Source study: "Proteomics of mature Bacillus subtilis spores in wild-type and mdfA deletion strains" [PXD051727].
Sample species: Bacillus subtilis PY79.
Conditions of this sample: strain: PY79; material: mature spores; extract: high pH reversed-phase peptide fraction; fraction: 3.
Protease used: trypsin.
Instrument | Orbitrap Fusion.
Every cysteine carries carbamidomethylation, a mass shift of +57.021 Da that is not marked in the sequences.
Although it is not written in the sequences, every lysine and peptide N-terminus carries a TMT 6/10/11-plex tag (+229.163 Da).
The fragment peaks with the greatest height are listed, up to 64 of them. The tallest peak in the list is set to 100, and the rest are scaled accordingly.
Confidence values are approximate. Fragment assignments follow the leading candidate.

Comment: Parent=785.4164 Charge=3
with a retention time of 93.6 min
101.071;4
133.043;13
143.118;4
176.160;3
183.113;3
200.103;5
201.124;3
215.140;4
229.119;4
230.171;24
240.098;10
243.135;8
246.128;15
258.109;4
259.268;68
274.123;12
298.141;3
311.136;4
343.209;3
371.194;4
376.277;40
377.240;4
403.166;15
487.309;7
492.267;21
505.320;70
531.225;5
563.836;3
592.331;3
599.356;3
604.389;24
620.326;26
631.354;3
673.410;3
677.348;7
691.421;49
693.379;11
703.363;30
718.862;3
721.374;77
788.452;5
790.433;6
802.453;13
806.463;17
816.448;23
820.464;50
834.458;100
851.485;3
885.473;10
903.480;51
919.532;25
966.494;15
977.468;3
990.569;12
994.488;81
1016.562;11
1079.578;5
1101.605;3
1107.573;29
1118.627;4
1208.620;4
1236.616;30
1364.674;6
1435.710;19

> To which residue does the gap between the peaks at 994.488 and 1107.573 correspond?
Observed difference: 113.085. Matching residue: leucine or isoleucine (L/I). Residue mass: 113.084.

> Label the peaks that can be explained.
376.277 -> y1, 505.320 -> y2, 604.389 -> y3, 691.421 -> y4, 820.464 -> y5, 919.532 -> y6, 990.569 -> y7, 1118.627 -> y8, 377.240 -> b1, 492.267 -> b2, 620.326 -> b3, 721.374 -> b4, 834.458 -> b5, 994.488 -> b6, 1107.573 -> b7, 1236.616 -> b8, 1364.674 -> b9, 1435.710 -> b10, 487.309 -> y2-H2O, 673.410 -> y4-H2O, 802.453 -> y5-H2O, 1101.605 -> y8-NH3, 703.363 -> b4-H2O, 816.448 -> b5-H2O, 977.468 -> b6-NH3, 592.331 -> a3, 693.379 -> a4, 806.463 -> a5, 966.494 -> a6, 1079.578 -> a7, 1208.620 -> a8, 200.103 -> internal QA, 201.124 -> internal VE-CO, 215.140 -> internal TI, 229.119 -> internal VE, 240.098 -> internal EQ-H2O, 243.135 -> internal LE, 246.128 -> internal IC-CO, 258.109 -> internal EQ, 274.123 -> internal IC, 371.194 -> internal LEQ, 403.166 -> internal CLE, 531.225 -> internal CLEQ, 101.071 -> immonium Q, 133.043 -> immonium C(cam), 230.171 -> tag ion

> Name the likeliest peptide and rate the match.
FDQTICLEQAVESVEK
Est. probability: 0.99

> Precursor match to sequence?
Theoretical m/z = 785.4153, thus error = +1.4 ppm.

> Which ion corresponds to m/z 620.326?
The peak at m/z 620.326 comes from b3, that is, the first 3 residues (FDQ), charge 1+.

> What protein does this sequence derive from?
Ferredoxin--NADP reductase 2 (yumC, O05268), residues 80 to 95.

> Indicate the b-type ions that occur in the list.
b1, b2, b3, b4, b5, b6, b7, b8, b9 and b10.